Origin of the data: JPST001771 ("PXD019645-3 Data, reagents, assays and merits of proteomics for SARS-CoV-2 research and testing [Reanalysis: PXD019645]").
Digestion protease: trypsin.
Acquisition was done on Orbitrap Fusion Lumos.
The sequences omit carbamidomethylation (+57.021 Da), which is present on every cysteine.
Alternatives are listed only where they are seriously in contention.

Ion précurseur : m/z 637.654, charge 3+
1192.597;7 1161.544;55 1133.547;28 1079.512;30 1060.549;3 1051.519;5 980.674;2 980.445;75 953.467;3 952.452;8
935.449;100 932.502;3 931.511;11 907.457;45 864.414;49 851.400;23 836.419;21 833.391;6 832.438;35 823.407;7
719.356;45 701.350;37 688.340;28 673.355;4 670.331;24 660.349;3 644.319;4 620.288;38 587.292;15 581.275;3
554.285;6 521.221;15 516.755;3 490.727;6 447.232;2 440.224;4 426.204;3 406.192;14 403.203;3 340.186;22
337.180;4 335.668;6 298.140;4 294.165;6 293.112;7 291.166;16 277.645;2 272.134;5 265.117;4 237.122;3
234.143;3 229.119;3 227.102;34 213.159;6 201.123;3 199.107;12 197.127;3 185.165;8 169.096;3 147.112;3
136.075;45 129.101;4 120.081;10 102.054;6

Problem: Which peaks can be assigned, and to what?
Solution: 147.112 y1 | 234.143 y2 | 291.166 y3 | 406.192 y4 | 521.221 y5 | 620.288 y6 | 719.356 y7 | 832.438 y8 | 931.511 y9 | 1060.549 y10 | 272.134 b2 | 440.224 b4 | 587.292 b5 | 688.340 b6 | 851.400 b7 | 426.204 b7²⁺ | 980.445 b8 | 490.727 b8²⁺ | 1079.512 b9 | 1192.597 b10 | 129.101 y1-H2O | 701.350 y7-H2O | 670.331 b6-H2O | 335.668 b6-H2O²⁺ | 833.391 b7-H2O | 660.349 a6 | 823.407 a7 | 952.452 a8 | 1051.519 a9 | 169.096 internal-PA | 185.165 internal-VI-CO | 201.123 internal-EV-CO | 213.159 internal-VI | 229.119 internal-EV | 237.122 internal-TY-CO | 265.117 internal-TY | 293.112 internal-YE | 102.054 Imm-E | 120.081 Imm-F | 136.075 Imm-Y

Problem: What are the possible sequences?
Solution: RDPAFTYEVIVVDDGSK, probability 99%

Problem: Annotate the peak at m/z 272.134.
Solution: The identity of the m/z 272.134 peak is b2: the first 2 residues (RD), charge 1+.

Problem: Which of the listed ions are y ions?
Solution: y1, y2, y3, y4, y5, y6, y7, y8, y9 and y10.

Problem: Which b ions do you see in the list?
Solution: b2, b4, b5, b6, b7, b8, b9 and b10.

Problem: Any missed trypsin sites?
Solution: Yes, 1: after R1.